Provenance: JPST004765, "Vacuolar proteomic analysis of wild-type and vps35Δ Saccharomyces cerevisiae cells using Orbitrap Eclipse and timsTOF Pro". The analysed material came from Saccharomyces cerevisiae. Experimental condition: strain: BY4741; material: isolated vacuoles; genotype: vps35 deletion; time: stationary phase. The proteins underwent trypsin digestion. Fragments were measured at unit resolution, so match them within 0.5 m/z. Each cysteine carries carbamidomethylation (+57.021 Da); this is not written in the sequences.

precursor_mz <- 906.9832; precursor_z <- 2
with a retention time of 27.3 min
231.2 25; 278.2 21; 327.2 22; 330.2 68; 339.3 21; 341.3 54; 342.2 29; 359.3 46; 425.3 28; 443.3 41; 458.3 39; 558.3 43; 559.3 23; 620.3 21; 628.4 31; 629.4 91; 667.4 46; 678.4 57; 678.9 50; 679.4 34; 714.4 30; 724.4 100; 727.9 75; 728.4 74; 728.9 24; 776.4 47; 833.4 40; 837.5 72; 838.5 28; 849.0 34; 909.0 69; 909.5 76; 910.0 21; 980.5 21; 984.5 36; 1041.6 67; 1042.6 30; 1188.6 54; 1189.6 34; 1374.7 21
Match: EILSNAEELEQVVQLV 90%
Molecular formula: C79H133N19O29
Theoretical neutral mass: 1811.9517 Da
Share of listed intensity explained: 19%
Backbone bonds with an ion: 5 of 15
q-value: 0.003
Measured neutral mass: 1811.952 Da
Annotation: 341.3 = y3-H2O, 667.4 = y6-H2O, 359.3 = y3, 443.3 = b4, 458.3 = y4, 628.4 = b6, 425.3 = b4-H2O, 231.2 = y2, 339.3 = b3-NH3